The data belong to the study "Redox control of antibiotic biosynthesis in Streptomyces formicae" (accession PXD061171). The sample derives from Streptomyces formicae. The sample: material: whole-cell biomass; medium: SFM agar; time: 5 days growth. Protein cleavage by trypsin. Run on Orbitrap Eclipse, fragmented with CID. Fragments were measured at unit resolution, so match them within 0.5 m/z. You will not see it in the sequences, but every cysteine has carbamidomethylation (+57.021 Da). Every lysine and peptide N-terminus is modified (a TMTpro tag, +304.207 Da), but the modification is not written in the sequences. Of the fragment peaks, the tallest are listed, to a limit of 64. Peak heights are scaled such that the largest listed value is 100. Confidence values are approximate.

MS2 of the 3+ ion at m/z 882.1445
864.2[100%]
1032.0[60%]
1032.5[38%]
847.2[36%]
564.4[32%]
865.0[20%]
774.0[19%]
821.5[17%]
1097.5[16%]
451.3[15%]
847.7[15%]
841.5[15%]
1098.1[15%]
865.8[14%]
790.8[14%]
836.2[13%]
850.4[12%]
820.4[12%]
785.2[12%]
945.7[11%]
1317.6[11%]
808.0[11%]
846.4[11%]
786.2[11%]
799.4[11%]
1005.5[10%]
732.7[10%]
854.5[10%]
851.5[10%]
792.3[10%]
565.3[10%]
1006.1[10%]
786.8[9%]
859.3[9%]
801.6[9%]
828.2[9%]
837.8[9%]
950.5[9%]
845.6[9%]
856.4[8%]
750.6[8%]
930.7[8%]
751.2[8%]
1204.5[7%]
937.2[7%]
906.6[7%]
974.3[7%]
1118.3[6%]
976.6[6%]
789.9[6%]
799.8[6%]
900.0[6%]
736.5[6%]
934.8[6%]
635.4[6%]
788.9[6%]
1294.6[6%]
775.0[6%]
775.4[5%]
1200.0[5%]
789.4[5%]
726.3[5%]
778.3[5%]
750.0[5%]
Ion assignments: y1 451.3, y2 564.4, y3 635.4, y4 736.5, y12++ 799.4, b8 1204.5, b9 1317.6, b10++ 732.7, b11++ 789.4, b12++ 847.2, b15++ 1005.5, b16-H2O++ 1032.0, y2 13C 565.3
Rank 1: EDLEEQGVIFLDTDTALK, probability 0.90
Mods: only the fixed ones | Molecular formula: C105[13C]14H192N22[15N]4O40 | Calculated monoisotopic mass: 2643.4140 Da | Precursor mass error: -0.9 ppm | Backbone bonds with an ion: 10 of 17 | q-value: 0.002 | Measured neutral mass: 2643.412 Da